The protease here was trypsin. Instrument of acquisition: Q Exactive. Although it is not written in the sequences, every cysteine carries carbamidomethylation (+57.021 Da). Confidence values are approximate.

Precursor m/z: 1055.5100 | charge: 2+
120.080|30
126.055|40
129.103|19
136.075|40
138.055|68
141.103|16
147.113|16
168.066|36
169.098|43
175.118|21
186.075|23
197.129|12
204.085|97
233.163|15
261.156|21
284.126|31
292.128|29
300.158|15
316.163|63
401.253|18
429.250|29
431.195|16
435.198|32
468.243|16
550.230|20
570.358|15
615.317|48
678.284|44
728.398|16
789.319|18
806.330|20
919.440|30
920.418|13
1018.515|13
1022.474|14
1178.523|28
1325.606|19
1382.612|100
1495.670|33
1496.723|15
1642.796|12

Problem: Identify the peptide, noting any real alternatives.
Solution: LADPAFIGFCVLQGADCGAK [near certain, 99%]

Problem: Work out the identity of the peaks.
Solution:
y1 147.113
y4 435.198
y5 550.230
y7 678.284
y9 919.440
y10 1018.515
y11 1178.523
y12 1325.606
y13 1382.612
y15 1642.796
b3 300.158
b5 468.243
b6 615.317
b7 728.398
y1-H2O 129.103
y8-NH3 789.319
internal ADP 284.126
internal PAF 316.163
internal PAFI 429.250
internal DPAF 431.195
immonium F 120.080